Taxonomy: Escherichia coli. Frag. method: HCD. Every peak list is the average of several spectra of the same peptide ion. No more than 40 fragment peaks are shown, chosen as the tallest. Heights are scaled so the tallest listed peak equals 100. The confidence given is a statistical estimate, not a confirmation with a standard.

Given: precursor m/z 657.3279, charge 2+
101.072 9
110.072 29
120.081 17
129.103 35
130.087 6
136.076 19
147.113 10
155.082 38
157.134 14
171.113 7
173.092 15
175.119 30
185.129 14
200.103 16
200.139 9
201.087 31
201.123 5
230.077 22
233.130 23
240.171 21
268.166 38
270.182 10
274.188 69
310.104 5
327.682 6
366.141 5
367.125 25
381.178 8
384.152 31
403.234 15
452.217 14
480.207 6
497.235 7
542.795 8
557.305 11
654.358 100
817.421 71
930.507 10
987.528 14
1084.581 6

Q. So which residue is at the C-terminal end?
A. R, that is, arginine.

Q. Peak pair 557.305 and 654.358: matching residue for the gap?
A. Peak-to-peak difference 97.053; matches proline (P), residue mass 97.053.

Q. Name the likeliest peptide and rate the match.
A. DNPGIYPPADVR (firm, 99%)

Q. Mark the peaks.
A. y6 654.358; y7 817.421; y2 274.188; internal PGI 268.166; internal PG 155.082; b4 384.152; y1 175.119; b4-NH3 367.125; b2 230.077; Y immonium 136.076; y9 987.528; y5 557.305; y8 930.507; internal PPAD 381.178; y10++ 542.795; internal GI 171.113; b5 497.235; y6++ 327.682; y10 1084.581; b5-NH3 480.207; b3-NH3 310.104; b4-H2O 366.141

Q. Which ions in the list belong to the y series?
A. y1, y2, y5, y6, y7, y8, y9 and y10.

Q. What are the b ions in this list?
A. b2, b4 and b5.

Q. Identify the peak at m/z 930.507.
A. You are looking at y8 at m/z 930.507, which corresponds to the last 8 residues (IYPPADVR), charge 1+.